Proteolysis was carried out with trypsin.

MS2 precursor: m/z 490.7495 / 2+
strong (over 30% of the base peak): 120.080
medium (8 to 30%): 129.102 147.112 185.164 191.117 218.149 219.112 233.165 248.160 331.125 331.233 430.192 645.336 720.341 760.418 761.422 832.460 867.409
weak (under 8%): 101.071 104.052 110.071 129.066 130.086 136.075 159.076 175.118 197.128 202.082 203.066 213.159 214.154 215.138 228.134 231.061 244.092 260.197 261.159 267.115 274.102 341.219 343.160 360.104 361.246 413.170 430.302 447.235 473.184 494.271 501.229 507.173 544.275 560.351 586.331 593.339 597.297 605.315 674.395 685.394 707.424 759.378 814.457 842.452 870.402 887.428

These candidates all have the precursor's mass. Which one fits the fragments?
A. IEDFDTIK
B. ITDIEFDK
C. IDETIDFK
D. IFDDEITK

Option D: IFDDEITK.

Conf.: very high
Interpreted peaks: [(120.080, "Imm-F"), (129.102, "y1-H2O"), (130.086, "y1-NH3"), (147.112, "y1"), (233.165, "a2"), (248.160, "y2"), (261.159, "b2"), (360.104, "internal DDE"), (361.246, "y3"), (473.184, "internal DDEI"), (507.173, "internal FDDE"), (605.315, "y5"), (720.341, "y6"), (867.409, "y7")]